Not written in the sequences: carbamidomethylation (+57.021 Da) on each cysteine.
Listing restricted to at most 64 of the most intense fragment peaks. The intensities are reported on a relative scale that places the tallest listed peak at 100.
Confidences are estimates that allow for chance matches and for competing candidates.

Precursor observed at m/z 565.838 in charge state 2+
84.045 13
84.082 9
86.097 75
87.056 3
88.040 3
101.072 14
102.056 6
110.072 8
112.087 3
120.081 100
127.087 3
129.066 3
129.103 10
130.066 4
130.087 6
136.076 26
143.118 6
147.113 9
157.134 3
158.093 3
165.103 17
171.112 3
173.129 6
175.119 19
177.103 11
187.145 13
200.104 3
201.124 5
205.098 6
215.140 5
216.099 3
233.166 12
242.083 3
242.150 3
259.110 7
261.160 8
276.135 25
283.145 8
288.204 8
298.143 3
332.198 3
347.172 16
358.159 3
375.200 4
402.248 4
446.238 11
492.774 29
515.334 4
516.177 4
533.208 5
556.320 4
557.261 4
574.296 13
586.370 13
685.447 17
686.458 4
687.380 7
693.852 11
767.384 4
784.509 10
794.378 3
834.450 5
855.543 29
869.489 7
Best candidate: FQAVVALAVGR (99%)
Mods: none; Chemical formula: C52H87N15O13; Theoretical neutral mass: 1129.6608 Da; Bonds covered: 7 of 10; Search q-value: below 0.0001; From protein: Condensin complex subunit 1 (NCAPD2, Q15021); Observed mass: 1129.661 Da
Ions assigned:
84.045 13 imm(Q-NH3)
84.082 9 unassigned
86.097 75 imm(L/I)
87.056 3 unassigned
88.040 3 unassigned
101.072 14 imm(Q)
102.056 6 unassigned
110.072 8 unassigned
112.087 3 imm(R-NH3)
120.081 100 imm(F)
127.087 3 unassigned
129.066 3 unassigned
129.103 10 unassigned
130.066 4 unassigned
130.087 6 unassigned
136.076 26 unassigned
143.118 6 int(AV-CO)
147.113 9 unassigned
157.134 3 unassigned
158.093 3 y1-NH3
165.103 17 unassigned
171.112 3 int(AV)
173.129 6 unassigned
175.119 19 y1
177.103 11 unassigned
187.145 13 unassigned
200.104 3 int(QA)
201.124 5 unassigned
205.098 6 unassigned
215.140 5 unassigned
216.099 3 unassigned
233.166 12 unassigned
242.083 3 unassigned
242.150 3 unassigned
259.110 7 b2-NH3
261.160 8 unassigned
276.135 25 b2
283.145 8 unassigned
288.204 8 unassigned
298.143 3 unassigned
332.198 3 unassigned
347.172 16 b3
358.159 3 unassigned
375.200 4 unassigned
402.248 4 y4
446.238 11 b4
492.774 29 unassigned
515.334 4 y5
516.177 4 unassigned
533.208 5 unassigned
556.320 4 unassigned
557.261 4 unassigned
574.296 13 unassigned
586.370 13 y6
685.447 17 unassigned
686.458 4 unassigned
687.380 7 unassigned
693.852 11 unassigned
767.384 4 unassigned
784.509 10 y8
794.378 3 unassigned
834.450 5 unassigned
855.543 29 y9
869.489 7 unassigned
Likely interfering peptide: QM(ox)EQISQFLQAAER/3 at m/z 565.61, with 375.200 = y3, 533.208 = b4, 574.296 = y5, 687.380 = y6, 834.450 = y7

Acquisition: The sample material stems from Homo sapiens. Experimental condition: time: 7 h; method: label-free. The proteins were cleaved with trypsin. The fragments were produced by HCD.